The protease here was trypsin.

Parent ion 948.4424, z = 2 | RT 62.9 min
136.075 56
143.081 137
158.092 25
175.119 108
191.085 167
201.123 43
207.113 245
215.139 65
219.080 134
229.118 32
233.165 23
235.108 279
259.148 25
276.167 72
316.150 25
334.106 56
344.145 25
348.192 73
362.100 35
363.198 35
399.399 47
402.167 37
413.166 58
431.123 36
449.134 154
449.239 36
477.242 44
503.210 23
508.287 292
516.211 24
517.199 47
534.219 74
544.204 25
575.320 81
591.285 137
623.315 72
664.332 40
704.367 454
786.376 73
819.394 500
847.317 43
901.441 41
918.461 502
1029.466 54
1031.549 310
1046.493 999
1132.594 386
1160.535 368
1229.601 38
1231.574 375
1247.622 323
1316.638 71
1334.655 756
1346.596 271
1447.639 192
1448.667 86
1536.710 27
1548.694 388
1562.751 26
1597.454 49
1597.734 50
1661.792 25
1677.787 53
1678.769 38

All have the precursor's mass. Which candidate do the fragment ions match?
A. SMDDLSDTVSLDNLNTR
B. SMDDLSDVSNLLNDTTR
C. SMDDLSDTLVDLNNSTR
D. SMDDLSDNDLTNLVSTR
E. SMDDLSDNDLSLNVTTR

SMDDLSDTLVDLNNSTR, option C. b and y ions matched to peaks: 11 for A, 10 for B, 17 for C, 11 for D and 10 for E.

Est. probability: 90%
Peak annotations: 158.092 = y1-NH3; 175.119 = y1; 191.085 = a2; 201.123 = internal-LS; 215.139 = internal-TL; 219.080 = b2; 229.118 = internal-DL; 276.167 = y2; 316.150 = internal-DLS; 334.106 = b3; 344.145 = internal-DDL; 362.100 = internal-MDD; 363.198 = y3; 431.123 = b4-H2O; 449.134 = b4; 477.242 = y4; 544.204 = b5-H2O; 591.285 = y5; 704.367 = y6; 819.394 = y7; 847.317 = b8-H2O; 901.441 = y8-NH3; 918.461 = y8; 1031.549 = y9; 1132.594 = y10; 1229.601 = y11-H2O; 1247.622 = y11; 1316.638 = y12-H2O; 1334.655 = y12; 1562.751 = y14; 1677.787 = y15